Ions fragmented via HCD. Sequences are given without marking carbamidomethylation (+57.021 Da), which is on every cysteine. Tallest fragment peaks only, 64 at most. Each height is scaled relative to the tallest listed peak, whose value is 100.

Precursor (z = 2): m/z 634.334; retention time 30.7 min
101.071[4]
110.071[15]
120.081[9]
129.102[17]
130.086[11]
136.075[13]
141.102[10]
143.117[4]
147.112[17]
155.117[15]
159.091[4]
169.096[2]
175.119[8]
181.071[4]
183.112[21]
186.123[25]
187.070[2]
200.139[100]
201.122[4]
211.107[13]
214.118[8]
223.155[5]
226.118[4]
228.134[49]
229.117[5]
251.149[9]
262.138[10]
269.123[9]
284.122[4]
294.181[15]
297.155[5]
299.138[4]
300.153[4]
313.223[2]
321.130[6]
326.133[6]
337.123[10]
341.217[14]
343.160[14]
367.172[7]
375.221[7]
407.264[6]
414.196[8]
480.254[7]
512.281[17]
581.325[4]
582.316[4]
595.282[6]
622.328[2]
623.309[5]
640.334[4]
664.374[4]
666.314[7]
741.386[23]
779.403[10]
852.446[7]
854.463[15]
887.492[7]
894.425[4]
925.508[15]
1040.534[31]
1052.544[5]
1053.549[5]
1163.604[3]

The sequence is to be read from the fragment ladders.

A precursor at m/z 634.334 with charge 2+ means a neutral mass of 1266.653 Da.

y series | from C-terminus | start H2O + H+ (19.018):
y1 147.112: +128.094 = K
y2 262.138: +115.026 = D
y3 375.221: +113.083 = L/I
y4 512.281: +137.060 = H
y5 640.334: +128.053 = Q
y6 741.386: +101.052 = T
y7 854.463: +113.077 = L/I
y8 925.508: +71.045 = A
y9 1040.534: +115.026 = D
What remains between the final y ion and the whole peptide (MH+)? 227.13 = a gap, perhaps A + R, or L/I + N, or Q + V

Take a proton (1.007) as the start and read the b series from the N-terminus:
b2 228.134: +227.127 = a gap, perhaps A + R, or L/I + N, or Q + V
b3 343.160: +115.026 = D
b4 414.196: +71.036 = A

What the steps support is (227.127 Da)DALTQHLDK; they leave the rest open. Mass does not tell L from I, so L stands for either.

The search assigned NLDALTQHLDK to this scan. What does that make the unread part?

The gap of 227.127 is NL, calculated 227.127.
The whole peptide comes to 1266.657 Da, against 1266.653 measured.

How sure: very strong
Peak identities: [(101.071, "imm(Q)"), (110.071, "imm(H)"), (129.102, "y(1)-H2O"), (130.086, "y(1)-NH3"), (147.112, "y(1)"), (187.070, "int. DA"), (200.139, "a(2)"), (201.122, "int. LD-CO"), (211.107, "b(2)-NH3"), (223.155, "int. HL-CO"), (228.134, "b(2)"), (229.117, "int. LD"), (251.149, "int. HL"), (262.138, "y(2)"), (300.153, "int. LDA"), (326.133, "b(3)-NH3"), (343.160, "b(3)"), (367.172, "int. TQH"), (375.221, "y(3)"), (414.196, "b(4)"), (480.254, "int. LTQH"), (512.281, "y(4)"), (622.328, "y(5)-H2O"), (623.309, "y(5)-NH3"), (640.334, "y(5)"), (741.386, "y(6)"), (854.463, "y(7)"), (925.508, "y(8)"), (1040.534, "y(9)")]